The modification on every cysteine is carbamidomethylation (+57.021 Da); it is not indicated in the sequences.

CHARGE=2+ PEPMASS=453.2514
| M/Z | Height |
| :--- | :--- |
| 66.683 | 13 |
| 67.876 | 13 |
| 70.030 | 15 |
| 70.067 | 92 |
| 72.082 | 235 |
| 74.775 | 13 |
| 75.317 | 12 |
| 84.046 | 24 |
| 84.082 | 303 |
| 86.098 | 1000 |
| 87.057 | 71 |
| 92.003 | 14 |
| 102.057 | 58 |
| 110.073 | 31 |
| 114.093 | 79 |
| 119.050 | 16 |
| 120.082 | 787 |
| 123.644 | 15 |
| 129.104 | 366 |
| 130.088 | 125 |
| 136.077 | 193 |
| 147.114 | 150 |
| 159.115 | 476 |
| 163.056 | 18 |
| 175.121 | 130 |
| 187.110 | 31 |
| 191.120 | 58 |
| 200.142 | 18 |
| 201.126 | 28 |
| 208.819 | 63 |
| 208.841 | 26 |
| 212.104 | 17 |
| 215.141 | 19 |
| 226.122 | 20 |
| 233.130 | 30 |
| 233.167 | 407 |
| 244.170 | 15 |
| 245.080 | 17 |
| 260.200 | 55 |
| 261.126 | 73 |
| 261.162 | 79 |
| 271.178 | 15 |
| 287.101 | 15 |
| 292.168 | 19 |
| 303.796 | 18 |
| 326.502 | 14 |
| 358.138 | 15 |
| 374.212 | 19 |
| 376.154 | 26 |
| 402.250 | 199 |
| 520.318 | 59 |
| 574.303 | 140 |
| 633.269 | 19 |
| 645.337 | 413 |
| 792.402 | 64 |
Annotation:
- 147.114: y1
- 260.200: y2
- 792.402: y6
- 261.126: b2
- 376.154: b3
- 129.104: y1-H2O
- 130.088: y1-NH3
- 358.138: b3-H2O
- 233.130: a2
- 84.082: immonium K-NH3
- 86.098: immonium L/I
- 87.057: immonium N
Best match: LM[+15.9949]DNRLK - 99%
PTMs: oxidation on M2; Chemical formula: C37H68N12O12S; Mass error: +9.1 ppm; Intensity explained: 36%; Bond coverage: 5 of 6; Residues the ladder does not order: N4-R5

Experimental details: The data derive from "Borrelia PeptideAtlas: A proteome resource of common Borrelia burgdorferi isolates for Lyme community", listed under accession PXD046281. organism=Borreliella burgdorferi. Sample details: strain: B31; time: stationary phase; method: Q Exactive.